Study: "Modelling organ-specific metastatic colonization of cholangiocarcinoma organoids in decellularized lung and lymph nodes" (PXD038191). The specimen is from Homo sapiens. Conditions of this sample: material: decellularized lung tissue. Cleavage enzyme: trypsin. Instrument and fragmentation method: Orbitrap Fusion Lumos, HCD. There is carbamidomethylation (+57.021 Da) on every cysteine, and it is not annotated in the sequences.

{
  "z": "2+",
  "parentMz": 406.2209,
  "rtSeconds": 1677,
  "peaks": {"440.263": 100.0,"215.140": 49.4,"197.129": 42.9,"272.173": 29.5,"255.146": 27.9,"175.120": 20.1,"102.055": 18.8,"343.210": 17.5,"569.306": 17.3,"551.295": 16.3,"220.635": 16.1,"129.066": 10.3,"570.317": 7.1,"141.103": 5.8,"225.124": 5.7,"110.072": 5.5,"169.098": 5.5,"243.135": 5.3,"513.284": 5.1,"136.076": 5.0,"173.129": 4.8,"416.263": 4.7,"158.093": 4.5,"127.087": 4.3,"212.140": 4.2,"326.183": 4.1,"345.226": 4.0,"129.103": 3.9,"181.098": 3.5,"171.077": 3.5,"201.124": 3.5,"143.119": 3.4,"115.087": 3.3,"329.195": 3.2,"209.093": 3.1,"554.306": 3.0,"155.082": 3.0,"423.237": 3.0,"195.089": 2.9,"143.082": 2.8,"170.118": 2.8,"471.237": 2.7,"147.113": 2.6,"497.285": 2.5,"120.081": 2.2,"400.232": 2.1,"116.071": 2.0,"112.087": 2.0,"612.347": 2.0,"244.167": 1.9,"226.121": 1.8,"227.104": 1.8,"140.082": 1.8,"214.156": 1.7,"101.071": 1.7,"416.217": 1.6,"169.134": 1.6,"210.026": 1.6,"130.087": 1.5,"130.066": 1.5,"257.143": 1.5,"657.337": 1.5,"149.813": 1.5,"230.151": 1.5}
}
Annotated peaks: 175.120 = y_1, 272.173 = y_2, 343.210 = y_3, 440.263 = y_4, 220.635 = y_4^2, 569.306 = y_5, 243.135 = b_2, 158.093 = y_1-NH3, 255.146 = y_2-NH3, 326.183 = y_3-NH3, 423.237 = y_4-NH3, 225.124 = b_2-H2O, 102.055 = a_1, 215.140 = a_2, 141.103 = internal PA-CO, 169.098 = internal PA, 227.104 = internal Q[Deamidated]P, 112.087 = Imm-R-NH3
Candidates, best first:
1) EIQ[Deamidated]PAPR: 0.99
Formula: C35H58N10O12
Intensity explained: 63%
Protein match: Collagen alpha-1(VIII) chain (COL8A1, P27658)
Species: Homo sapiens